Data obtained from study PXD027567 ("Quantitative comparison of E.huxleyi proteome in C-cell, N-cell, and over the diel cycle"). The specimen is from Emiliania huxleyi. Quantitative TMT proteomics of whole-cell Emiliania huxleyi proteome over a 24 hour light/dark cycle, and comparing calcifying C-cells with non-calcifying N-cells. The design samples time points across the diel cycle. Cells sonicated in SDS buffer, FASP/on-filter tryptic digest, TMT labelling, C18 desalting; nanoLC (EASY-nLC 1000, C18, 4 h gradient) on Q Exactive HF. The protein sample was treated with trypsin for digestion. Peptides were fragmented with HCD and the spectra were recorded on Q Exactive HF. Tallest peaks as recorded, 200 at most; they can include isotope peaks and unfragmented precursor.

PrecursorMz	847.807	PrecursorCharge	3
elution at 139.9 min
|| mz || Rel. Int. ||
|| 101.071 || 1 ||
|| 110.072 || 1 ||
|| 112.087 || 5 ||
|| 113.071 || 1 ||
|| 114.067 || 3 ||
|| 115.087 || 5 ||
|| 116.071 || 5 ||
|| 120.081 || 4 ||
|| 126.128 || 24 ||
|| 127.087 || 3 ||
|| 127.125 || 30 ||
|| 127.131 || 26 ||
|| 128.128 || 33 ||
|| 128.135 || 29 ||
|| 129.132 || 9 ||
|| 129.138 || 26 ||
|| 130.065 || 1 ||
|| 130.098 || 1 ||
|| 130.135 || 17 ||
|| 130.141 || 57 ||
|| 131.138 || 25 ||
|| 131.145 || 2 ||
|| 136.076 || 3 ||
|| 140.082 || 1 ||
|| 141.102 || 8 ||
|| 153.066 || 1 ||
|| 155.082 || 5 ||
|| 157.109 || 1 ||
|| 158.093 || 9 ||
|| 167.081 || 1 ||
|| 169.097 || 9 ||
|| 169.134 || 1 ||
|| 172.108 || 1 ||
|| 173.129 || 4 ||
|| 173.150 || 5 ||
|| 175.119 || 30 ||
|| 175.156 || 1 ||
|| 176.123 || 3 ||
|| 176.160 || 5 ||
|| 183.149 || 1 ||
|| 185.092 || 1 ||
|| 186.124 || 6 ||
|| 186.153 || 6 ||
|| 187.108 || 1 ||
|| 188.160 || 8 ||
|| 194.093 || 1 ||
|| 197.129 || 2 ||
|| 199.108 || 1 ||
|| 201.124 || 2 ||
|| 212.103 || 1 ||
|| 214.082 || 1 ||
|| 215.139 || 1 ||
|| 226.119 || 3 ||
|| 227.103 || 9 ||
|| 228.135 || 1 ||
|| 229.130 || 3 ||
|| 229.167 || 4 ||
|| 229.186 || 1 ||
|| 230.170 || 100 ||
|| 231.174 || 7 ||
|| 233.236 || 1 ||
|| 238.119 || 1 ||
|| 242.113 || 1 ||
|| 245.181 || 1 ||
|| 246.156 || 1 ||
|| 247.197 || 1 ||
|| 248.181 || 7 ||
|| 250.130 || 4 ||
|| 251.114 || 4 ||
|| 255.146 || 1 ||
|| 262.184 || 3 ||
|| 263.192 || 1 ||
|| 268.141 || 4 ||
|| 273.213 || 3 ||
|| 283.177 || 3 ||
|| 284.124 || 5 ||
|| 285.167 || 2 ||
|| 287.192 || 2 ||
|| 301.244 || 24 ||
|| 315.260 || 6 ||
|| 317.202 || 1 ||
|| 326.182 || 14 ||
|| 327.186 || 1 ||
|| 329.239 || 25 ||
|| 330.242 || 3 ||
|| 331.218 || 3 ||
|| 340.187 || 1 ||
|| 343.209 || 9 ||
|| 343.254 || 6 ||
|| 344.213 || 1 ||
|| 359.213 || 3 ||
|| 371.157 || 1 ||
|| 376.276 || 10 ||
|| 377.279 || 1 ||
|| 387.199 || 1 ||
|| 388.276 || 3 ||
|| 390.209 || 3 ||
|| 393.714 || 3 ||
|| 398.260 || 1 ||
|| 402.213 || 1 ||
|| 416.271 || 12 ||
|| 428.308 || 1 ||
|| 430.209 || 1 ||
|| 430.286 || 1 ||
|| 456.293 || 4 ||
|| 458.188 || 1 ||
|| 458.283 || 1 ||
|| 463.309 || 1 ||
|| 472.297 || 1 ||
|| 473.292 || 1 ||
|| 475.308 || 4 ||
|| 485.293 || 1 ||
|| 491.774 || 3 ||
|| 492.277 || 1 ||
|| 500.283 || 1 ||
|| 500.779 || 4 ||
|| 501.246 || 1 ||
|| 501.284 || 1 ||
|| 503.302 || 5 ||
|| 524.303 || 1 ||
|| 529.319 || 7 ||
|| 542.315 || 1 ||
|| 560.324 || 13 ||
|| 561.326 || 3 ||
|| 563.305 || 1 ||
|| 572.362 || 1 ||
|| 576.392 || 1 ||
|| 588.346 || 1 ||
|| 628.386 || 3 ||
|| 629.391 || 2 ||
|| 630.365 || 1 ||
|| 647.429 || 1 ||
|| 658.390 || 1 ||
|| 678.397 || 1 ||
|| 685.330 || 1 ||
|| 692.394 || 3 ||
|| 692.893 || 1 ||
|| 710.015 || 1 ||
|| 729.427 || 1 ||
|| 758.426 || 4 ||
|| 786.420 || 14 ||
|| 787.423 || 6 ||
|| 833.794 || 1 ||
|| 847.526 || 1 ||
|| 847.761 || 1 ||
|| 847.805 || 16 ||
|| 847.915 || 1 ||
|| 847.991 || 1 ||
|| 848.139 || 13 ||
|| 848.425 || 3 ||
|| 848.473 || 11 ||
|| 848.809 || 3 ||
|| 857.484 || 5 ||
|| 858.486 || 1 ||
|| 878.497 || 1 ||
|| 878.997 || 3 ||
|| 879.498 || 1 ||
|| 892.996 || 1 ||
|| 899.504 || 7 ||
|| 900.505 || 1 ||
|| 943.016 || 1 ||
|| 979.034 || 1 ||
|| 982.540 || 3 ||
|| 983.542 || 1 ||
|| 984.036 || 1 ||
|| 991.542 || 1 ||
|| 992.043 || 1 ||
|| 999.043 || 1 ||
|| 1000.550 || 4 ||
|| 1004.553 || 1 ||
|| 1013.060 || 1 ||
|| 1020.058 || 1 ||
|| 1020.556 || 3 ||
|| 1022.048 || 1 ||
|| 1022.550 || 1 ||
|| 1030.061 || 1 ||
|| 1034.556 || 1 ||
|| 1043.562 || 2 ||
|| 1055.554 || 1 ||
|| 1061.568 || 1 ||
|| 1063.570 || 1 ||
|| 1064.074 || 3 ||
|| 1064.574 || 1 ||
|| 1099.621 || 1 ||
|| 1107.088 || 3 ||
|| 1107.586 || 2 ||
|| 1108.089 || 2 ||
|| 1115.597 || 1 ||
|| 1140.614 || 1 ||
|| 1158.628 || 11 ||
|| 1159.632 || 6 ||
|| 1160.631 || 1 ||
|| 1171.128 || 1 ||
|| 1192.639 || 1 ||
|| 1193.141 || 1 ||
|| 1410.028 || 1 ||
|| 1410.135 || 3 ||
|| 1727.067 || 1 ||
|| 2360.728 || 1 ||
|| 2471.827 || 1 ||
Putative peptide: (tmt)-VSSGPEITVQRPGFGAATTLPAR (very high)
Formula: C109[13C]4H186N31[15N]O34
Calculated mass: 2540.3914 Da
Explained intensity: 78%
Bond coverage: 19 of 22
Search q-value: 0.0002
Assigned peaks:
- 101.071: Imm-Q
- 112.087: Imm-R-NH3
- 120.081: Imm-F
- 126.128: reporter
- 127.087: GP-CO internal
- 127.125: reporter
- 127.131: reporter
- 128.128: reporter
- 128.135: reporter
- 129.132: reporter
- 129.138: reporter
- 130.135: reporter
- 130.141: reporter
- 131.138: reporter
- 131.145: reporter
- 141.102: PA-CO internal
- 155.082: GP internal
- 157.109: y1-H2O+
- 158.093: y1-NH3+
- 169.097: PA internal
- 172.108: y3++
- 173.129: TV-CO internal
- 175.119: y1+
- 176.123: y1+ isotope
- 197.129: IT-H2O internal
- 199.108: PE-CO internal
- 201.124: TV internal
- 215.139: IT internal
- 227.103: PE internal
- 228.135: VQ internal
- 229.130: y2-NH3+
- 230.170: whole tag
- 231.174: whole tag isotope
- 242.113: SGP internal
- 246.156: y2+
- 284.124: GPE internal
- 285.167: QR internal
- 301.244: a1+
- 326.182: y3-NH3+
- 327.186: y3-NH3+ isotope
- 329.239: b1+
- 330.242: b1+ isotope
- 340.187: PEI internal
- 343.209: y3+
- 344.213: y3+ isotope
- 371.157: SGPE internal
- 388.276: a2+
- 398.260: b2-H2O+
- 416.271: b2+
- 430.209: PGFGA internal
- 456.293: y4+
- 475.308: a3+
- 485.293: b3-H2O+
- 501.246: PGFGAA internal
- 503.302: b3+
- 542.315: b4-H2O+
- 560.324: b4+
- 561.326: b4+ isotope
- 658.390: y6+
- 692.394: b11++
- 692.893: b11++ isotope
- 729.427: y7+
- 758.426: a6+
- 786.420: b6+
- 787.423: b6+ isotope
- 847.805: precursor+++
- 848.139: precursor+++ isotope
- 848.473: precursor+++ 2nd isotope
- 848.809: precursor+++ 3rd isotope
- 857.484: y9+
- 858.486: y9+ isotope
- 878.497: y17++
- 899.504: b7+
- 900.505: b7+ isotope
- 943.016: y18++
- 982.540: b8-H2O+
- 983.542: b8-H2O+ isotope
- 991.542: y19++
- 992.043: y19++ isotope
- 1000.550: b8+
- 1004.553: y10+
- 1020.058: y20++
- 1020.556: y20++ isotope
- 1034.556: b19-H2O++
- 1043.562: b19++
- 1061.568: y11+
- 1063.570: y21++
- 1099.621: b9+
- 1107.088: y22++
- 1107.586: y22++ isotope
- 1108.089: y22++ 2nd isotope
- 1140.614: y12-H2O+
- 1158.628: y12+
- 1159.632: y12+ isotope
- 1160.631: y12+ 2nd isotope